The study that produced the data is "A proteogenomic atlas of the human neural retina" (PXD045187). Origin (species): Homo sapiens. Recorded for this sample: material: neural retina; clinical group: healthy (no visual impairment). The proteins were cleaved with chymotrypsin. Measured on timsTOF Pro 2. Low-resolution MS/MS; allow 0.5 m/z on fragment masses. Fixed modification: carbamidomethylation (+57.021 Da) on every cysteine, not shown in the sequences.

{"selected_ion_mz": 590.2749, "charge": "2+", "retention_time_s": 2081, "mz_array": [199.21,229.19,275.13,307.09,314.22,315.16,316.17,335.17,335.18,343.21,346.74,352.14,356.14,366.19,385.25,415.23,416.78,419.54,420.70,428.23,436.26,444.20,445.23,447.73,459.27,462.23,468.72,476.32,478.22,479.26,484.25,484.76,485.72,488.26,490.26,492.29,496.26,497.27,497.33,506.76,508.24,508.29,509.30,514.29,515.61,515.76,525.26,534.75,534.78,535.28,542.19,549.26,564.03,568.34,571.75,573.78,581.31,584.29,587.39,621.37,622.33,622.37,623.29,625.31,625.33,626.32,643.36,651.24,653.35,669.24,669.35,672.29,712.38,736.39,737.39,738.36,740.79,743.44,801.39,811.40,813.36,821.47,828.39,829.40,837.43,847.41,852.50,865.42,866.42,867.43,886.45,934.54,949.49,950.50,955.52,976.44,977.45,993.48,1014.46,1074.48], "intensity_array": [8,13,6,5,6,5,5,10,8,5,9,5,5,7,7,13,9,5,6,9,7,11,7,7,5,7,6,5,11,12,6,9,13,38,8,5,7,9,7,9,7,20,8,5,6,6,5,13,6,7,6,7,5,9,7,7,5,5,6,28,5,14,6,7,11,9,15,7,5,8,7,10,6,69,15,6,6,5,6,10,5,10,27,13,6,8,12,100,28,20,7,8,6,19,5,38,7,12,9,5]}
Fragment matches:
- y6, 865.42
- y5, 736.39
- y7-H2O²⁺, 488.26
- y7-NH3, 976.44
- y6+i, 866.42
- y4, 621.37
- b7, 828.39
- y3, 508.29
- y5+i, 737.39
- b7+i, 829.40
- y7, 993.48
- b4, 444.20
- b7-NH3, 811.40
- b6, 672.29
- y2-NH3, 335.17
- y7²⁺, 497.27
- b8, 1014.46
- y3+i, 509.30
- y6-H2O, 847.41
- y3-H2O, 490.26
- y7-NH3+i, 977.45
- b5-NH3, 542.19
- b3, 315.16
- y4+i, 622.33
- y2, 352.14
Best candidate: DAQEDLRWF (very high, 99%)
PTMs: none
Error: -0.3 ppm
Backbone bonds with an ion: 7 of 8
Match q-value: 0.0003
From protein: Protein kinase C and casein kinase substrate in neurons protein 1 (PACSIN1, Q9BY11)
Peptide ends: one end was not made by the enzyme